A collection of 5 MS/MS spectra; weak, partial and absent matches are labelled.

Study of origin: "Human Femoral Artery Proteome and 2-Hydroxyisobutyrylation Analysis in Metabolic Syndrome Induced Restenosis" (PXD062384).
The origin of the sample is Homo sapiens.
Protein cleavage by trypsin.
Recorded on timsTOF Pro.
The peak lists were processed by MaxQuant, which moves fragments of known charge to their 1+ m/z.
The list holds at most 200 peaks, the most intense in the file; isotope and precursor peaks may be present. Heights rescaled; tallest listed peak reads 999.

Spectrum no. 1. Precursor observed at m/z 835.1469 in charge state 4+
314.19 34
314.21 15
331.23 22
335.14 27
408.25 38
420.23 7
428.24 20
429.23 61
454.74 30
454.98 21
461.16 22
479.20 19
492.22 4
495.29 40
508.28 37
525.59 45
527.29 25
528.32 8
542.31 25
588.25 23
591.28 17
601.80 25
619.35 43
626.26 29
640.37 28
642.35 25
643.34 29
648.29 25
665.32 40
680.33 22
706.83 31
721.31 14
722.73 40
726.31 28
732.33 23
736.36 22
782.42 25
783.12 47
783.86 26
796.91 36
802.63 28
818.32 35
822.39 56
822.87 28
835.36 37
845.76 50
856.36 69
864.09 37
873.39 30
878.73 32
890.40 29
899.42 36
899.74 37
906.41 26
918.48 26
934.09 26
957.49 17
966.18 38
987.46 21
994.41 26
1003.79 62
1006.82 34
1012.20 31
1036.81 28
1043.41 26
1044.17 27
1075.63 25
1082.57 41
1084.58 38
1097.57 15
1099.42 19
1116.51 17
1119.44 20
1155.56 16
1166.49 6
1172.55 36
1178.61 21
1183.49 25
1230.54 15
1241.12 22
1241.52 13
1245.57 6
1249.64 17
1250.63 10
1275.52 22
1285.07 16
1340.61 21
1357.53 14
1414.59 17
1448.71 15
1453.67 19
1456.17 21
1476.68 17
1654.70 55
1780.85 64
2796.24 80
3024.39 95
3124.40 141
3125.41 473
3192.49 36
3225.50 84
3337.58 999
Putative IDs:
  LVTDLTKVHTEC(cam)C(cam)HGDLLEC(cam)ADDRAD(-h2o)LAK 0.20
  LVTDLTKVHTEC(cam)C(cam)HGDLLEC(cam)AD(-h2o)DRADLAK 0.10
  LVTDLTKVHTEC(cam)C(cam)HGDLLEC(cam)ADD(-h2o)RADLAK 0.10
The doubt is over which residue is modified.
Labelled peaks (best match): b3 314.21; y3 331.23; y4 428.24; b4 429.23; b9-18(2+) 495.29; b5 542.31; b11(2+) 619.35; y13(2+) 736.36; y15(2+) 822.39; y22(3+) 856.36; y10 1116.51; y11 1245.57; y12-18 1340.61; y16 1780.85; y24 2796.24; y26 3024.39; y27 3125.41; p 3337.58

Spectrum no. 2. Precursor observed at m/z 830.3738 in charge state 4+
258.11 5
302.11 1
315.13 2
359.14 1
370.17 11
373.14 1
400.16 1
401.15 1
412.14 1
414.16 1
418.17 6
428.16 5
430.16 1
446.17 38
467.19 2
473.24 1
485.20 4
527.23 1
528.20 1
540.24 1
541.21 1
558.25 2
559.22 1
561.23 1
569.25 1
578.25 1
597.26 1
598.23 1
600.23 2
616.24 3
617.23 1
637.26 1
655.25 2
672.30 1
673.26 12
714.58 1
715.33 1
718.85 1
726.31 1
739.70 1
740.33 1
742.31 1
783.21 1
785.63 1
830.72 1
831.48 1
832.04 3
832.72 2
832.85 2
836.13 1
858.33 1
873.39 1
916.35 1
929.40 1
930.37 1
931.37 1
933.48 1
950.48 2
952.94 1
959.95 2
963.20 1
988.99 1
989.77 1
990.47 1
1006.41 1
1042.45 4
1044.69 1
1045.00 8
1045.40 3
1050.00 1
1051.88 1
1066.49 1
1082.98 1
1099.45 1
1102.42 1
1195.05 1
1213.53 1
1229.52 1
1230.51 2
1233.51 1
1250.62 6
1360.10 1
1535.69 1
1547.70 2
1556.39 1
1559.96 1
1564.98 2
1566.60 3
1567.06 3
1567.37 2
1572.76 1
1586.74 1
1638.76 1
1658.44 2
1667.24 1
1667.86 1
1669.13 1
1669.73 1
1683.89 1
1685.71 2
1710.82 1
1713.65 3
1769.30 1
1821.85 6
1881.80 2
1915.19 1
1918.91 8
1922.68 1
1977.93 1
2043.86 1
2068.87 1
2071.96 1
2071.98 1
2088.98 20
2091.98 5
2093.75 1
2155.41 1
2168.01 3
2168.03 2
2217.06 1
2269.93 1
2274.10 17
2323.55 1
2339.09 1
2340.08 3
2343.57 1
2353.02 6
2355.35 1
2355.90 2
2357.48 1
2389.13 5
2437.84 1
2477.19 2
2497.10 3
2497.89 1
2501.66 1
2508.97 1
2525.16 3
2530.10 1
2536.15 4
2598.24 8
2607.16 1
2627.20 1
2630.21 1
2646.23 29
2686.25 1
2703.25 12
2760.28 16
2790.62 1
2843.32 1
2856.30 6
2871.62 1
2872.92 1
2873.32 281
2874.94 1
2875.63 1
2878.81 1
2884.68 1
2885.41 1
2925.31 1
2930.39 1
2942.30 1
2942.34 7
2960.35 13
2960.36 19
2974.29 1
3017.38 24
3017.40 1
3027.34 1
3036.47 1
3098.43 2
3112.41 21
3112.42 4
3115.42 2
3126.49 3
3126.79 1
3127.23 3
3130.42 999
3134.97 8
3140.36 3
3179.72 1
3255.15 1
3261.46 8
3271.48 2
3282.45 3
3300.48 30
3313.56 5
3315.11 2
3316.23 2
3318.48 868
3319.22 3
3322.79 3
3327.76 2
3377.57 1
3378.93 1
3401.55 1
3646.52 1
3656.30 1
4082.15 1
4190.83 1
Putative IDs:
  GM(ox)PGSP(ox)GGP(ox)GSDGKP(ox)GPP(ox)GSQGESGRP(ox)GPPGPSGP(ox)R 0.05
  GM(ox)PGSP(ox)GGP(ox)GSDGKP(ox)GPP(ox)GSQGESGRPGPP(ox)GPSGP(ox)R 0.05
  GM(ox)PGSP(ox)GGP(ox)GSDGKP(ox)GPP(ox)GSQGESGRP(ox)GP(ox)PGPSGPR 0.05
  GM(ox)PGSP(ox)GGP(ox)GSDGKP(ox)GPP(ox)GSQGESGRPGP(ox)P(ox)GPSGPR 0.05
The doubt is over which residue is modified.
Labelled peaks (best match): b4 359.14; a5 418.17; b5-18 428.16; b5 446.17; b6-18 541.21; b6 559.22; b7-18 598.23; b7 616.24; b8-18 655.25; b8 673.26; y15(2+) 718.85; y23(3+) 739.70; b11 930.37; y10 950.48; y20(2+) 959.95; y22(2+) 1045.00; b12 1045.40; b13 1102.42; b14 1230.51; y13 1250.62; y19 1821.85; y20 1918.91; b23 2068.87; y22-17 2071.96; y22 2088.98; y24 2274.10; y25 2389.13; y28 2646.23; y29 2703.25; y30 2760.28; y31-17 2856.30; y31 2873.32; y32-18 2942.34; y32 2960.35; b33 2974.29; y33 3017.38; y35 3261.46; p 3318.48

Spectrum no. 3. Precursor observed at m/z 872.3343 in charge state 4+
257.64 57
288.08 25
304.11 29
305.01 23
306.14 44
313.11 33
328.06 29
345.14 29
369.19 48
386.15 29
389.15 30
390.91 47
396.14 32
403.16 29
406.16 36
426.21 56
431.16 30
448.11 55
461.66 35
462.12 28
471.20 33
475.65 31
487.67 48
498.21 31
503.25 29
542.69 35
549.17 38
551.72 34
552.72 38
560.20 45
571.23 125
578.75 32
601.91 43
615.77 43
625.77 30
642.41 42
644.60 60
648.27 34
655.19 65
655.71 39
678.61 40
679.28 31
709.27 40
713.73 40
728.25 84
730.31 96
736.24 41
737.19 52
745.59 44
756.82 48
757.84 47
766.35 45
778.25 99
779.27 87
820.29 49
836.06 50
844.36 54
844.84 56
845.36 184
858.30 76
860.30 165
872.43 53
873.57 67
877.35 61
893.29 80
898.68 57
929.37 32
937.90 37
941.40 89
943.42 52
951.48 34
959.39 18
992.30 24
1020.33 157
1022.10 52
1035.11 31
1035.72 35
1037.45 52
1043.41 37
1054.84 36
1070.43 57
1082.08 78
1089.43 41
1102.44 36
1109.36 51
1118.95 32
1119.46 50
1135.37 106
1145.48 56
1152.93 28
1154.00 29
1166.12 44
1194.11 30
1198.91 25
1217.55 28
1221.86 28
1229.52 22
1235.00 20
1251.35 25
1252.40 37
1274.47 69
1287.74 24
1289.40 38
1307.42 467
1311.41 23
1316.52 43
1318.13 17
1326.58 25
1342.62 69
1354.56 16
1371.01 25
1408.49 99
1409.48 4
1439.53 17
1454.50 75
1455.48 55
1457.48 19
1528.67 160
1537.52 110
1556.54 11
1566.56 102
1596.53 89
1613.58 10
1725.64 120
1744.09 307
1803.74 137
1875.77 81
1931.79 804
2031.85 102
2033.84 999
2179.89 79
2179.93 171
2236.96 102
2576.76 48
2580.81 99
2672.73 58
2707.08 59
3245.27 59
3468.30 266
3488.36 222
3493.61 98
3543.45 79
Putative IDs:
  C(pyrocam)VDGRC(cam)EC(cam)DDGFTGADC(cam)GELKC(cam)PNGC(cam)SGHGR 0.70
Labelled peaks: int DDG 288.08; int TGAD 345.14; y3 369.19; y4 426.21; y9(2+) 471.20; b5 571.23; y16(3+) 601.91; y18(3+) 644.60; y7 730.31; b13(2+) 778.25; y8 844.36; y15(2+) 844.84; b7 860.30; y17-17(2+) 929.37; y17(2+) 937.90; y9 941.40; b8 1020.33; y29(3+) 1082.08; y21(2+) 1118.95; b9 1135.37; y11 1229.52; b11-18 1289.40; b11 1307.42; y12 1342.62; b12 1454.50; y14 1528.67; b13-18 1537.52; y16 1803.74; y18 1931.79; y20 2179.89; y21 2236.96

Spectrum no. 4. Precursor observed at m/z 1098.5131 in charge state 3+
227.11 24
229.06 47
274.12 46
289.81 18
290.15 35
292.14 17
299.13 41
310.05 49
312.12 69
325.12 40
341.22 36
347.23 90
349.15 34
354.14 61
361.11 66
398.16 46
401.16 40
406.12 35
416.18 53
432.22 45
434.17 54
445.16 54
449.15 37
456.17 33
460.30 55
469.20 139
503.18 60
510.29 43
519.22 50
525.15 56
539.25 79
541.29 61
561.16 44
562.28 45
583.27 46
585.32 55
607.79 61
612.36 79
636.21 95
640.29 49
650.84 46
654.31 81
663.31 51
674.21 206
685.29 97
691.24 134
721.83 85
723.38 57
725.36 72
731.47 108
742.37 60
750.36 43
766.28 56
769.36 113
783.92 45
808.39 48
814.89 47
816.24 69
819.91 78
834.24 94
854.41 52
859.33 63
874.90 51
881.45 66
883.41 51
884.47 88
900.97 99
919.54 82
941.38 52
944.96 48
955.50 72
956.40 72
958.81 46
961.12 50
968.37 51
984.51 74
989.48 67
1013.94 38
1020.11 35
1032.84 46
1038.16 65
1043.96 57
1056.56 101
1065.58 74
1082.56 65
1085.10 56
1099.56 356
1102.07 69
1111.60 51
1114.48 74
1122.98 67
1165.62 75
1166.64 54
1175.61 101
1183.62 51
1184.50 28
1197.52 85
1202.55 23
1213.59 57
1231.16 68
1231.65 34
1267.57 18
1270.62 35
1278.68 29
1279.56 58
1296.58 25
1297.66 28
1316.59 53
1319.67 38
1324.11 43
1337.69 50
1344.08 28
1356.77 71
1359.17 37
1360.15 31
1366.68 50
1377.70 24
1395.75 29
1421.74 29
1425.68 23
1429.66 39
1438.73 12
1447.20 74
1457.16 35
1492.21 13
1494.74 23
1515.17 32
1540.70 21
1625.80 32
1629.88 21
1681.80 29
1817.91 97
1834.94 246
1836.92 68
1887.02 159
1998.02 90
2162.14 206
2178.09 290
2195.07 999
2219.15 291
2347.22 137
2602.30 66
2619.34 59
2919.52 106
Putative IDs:
  EAESC(cam)D(-h2o)C(cam)LQGFQLTHSLGGGTGSGMGTLLISK 0.15
  EAESC(cam)D(-h2o)C(cam)LQGFQLTHSLGGGTGSGMGTLLLSK 0.15
  E(-h2o)AESC(cam)DC(cam)LQGFQLTHSLGGGTGSGMGTLLISK 0.05
  EAE(-h2o)SC(cam)DC(cam)LQGFQLTHSLGGGTGSGMGTLLISK 0.05
Labelled peaks (best match): b3-18 312.12; y3 347.23; b6 674.21; y7 731.47; b7-18 816.24; b7 834.24; y9 919.54; y24-17(2+) 1165.62; y14 1278.68; y27(2+) 1359.17; y20 1887.02; y21-17 1998.02; y22 2162.14; y23 2219.15; y24 2347.22; y26-18 2602.30

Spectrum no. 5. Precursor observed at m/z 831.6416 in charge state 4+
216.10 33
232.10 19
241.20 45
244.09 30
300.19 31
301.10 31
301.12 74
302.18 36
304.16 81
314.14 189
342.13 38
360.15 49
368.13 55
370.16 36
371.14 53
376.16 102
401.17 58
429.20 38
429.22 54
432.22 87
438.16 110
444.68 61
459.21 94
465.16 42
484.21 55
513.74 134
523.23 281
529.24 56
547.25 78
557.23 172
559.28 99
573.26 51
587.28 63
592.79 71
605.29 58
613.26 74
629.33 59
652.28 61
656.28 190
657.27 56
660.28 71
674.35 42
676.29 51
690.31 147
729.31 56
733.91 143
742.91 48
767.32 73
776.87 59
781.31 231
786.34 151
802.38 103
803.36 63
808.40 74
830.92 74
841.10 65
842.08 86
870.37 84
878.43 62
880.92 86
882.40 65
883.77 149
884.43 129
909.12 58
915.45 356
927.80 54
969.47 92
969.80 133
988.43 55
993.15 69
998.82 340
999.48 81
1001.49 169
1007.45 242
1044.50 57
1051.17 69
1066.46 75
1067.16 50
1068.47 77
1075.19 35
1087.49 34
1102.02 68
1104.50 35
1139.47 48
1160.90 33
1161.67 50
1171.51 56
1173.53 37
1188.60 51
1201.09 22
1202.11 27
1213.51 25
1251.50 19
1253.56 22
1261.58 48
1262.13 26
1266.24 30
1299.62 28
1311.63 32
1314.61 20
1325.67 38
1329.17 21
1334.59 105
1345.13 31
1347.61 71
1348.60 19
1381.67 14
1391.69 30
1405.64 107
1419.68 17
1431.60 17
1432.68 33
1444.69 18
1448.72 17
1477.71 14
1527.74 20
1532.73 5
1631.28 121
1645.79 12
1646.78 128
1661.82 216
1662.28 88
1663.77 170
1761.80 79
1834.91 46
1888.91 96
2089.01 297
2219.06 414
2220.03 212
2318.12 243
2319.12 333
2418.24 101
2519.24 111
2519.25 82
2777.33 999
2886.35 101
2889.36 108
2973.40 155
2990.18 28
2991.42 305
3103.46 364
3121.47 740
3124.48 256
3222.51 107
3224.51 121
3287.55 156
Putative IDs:
  TTESQEETVVMSLKN(deam)GQISSEEPKQEEER 0.80
  TTESQEETVVMSLKNGQ(deam)ISSEEPKQEEER 0.15
The doubt is over which residue is modified.
Protein: Caldesmon (CALD1, Q05682)
Position in protein: 216-244
Labelled peaks (best match): y2 304.16; b3-18 314.14; b4-18 401.17; int EETV 459.21; y8-18(2+) 513.74; y9(2+) 587.28; b6 676.29; y5 690.31; y7 915.45; y17(2+) 1001.49; y8 1044.50; b10-17 1087.49; y19-17(2+) 1102.02; y21-17(2+) 1201.09; y11 1347.61; b25(2+) 1381.67; y25-17(2+) 1444.69; y14 1645.79; p(2+) 1662.28; y16 1888.91; y18 2089.01; y22 2519.24; y24 2777.33; y27-18 3103.46; y27 3121.47; y28 3222.51